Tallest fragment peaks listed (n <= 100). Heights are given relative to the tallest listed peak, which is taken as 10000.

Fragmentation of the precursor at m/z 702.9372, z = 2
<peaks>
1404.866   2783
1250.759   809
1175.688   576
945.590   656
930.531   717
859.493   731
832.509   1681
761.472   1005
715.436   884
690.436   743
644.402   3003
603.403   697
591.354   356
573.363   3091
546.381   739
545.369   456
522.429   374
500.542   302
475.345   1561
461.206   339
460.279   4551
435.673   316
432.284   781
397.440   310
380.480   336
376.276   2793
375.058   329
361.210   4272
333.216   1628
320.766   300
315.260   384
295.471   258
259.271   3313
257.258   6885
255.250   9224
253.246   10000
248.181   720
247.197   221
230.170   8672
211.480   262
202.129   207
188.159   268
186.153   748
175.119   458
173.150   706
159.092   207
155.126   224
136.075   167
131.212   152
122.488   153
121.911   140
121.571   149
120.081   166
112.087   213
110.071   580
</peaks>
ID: (tmt)-MVIAASGAVK(tmt) (99%)
PTMs: a TMT 6/10/11-plex tag on the N-terminus and a TMT 6/10/11-plex tag on K10; Error: +1.6 ppm; Explained intensity: 51%; Bond coverage: 9 of 9; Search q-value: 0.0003; Measured neutral mass: 1403.860 Da
Fragment annotation: {"376.276": "y1", "475.345": "y2", "546.381": "y3", "603.403": "y4", "690.436": "y5", "761.472": "y6", "832.509": "y7", "945.590": "y8", "361.210": "b1", "460.279": "b2", "573.363": "b3", "644.402": "b4", "715.436": "b5", "859.493": "b7", "930.531": "b8", "333.216": "a1", "432.284": "a2", "545.369": "a3", "1404.866": "precursor", "230.170": "intact tag"}

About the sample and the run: The sample was prepared from Lathyrus oleraceus subsp. oleraceus. Sample details: material: seed protein isolate. Protease used: trypsin. The data come from Q Exactive.